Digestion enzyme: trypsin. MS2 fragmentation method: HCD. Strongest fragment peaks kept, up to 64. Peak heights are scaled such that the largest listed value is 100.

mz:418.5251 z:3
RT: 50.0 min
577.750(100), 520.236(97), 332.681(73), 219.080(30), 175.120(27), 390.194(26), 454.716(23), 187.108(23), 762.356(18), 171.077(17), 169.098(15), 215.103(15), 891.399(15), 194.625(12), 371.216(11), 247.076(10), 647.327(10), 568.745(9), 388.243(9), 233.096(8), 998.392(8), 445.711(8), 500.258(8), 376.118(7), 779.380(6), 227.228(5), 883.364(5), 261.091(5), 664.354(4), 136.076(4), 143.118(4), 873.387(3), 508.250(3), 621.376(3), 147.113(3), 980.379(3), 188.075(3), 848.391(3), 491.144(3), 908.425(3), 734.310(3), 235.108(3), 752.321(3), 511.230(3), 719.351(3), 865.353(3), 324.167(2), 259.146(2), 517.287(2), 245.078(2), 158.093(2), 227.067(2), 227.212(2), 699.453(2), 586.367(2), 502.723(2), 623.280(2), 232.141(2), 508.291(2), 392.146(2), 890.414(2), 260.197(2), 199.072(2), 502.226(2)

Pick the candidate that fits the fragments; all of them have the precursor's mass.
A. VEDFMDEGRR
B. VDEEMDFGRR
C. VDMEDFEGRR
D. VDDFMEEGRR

Choose C, VDMEDFEGRR. Matching b and y ions: 6 for A, 6 for B, 14 for C and 8 for D.

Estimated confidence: confident, 99%
Peak labels: 158.093 is y1-NH3, 175.120 is y1, 187.108 is a2, 194.625 is y3(2+), 215.103 is b2, 219.080 is int. DM-CO, 227.067 is int. ED-H2O, 233.096 is int. ME-CO, 245.078 is int. ED, 247.076 is int. DM, 259.146 is y4(2+), 261.091 is int. ME, 324.167 is y5-NH3(2+), 332.681 is y5(2+), 371.216 is y3-NH3, 376.118 is int. DME, 388.243 is y3, 390.194 is y6(2+), 392.146 is int. EDF, 445.711 is y7-H2O(2+), 454.716 is y7(2+), 491.144 is int. DMED, 500.258 is y4-NH3, 511.230 is y8-H2O(2+), 517.287 is y4, 520.236 is y8(2+), 568.745 is y9-H2O(2+), 577.750 is y9(2+), 647.327 is y5-NH3, 664.354 is y5, 762.356 is y6-NH3, 779.380 is y6, 890.414 is y7-H2O, 891.399 is y7-NH3, 908.425 is y7